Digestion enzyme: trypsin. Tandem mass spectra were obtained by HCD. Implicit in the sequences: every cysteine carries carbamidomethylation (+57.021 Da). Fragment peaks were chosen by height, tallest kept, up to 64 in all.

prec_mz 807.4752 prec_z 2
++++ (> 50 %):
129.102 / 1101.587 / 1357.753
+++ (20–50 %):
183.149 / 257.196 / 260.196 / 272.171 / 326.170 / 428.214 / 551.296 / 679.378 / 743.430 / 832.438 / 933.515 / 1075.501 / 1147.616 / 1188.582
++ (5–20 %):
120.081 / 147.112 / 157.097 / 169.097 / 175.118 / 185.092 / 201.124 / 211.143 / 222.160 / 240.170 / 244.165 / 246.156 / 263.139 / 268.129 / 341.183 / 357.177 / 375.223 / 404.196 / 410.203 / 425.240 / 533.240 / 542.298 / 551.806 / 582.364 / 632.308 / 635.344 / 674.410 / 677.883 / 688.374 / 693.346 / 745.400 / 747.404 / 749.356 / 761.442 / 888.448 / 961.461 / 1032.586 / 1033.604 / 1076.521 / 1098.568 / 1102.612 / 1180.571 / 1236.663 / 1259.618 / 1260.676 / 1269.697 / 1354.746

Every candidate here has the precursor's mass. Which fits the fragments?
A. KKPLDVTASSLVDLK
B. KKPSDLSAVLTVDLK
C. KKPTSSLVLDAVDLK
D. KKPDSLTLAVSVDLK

Answer: A
Matched fragment ions of the b and y series: 15 for A, 9 for B, 9 for C and 9 for D.

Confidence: near certain, 99%
Assignments:
1357.75 → y(13)
129.10 → y(1)-18
257.20 → b(2)
679.38 → y(13)^2
933.52 → y(9)
260.20 → y(2)
1147.62 → y(11)
743.43 → y(14)^2
326.17 → internal-PLD
1032.59 → y(10)
147.11 → y(1)
425.24 → internal-PLDV
1354.75 → b(13)
375.22 → y(3)
761.44 → y(7)
240.17 → b(2)-17
677.88 → b(13)^2
674.41 → y(6)
582.36 → b(5)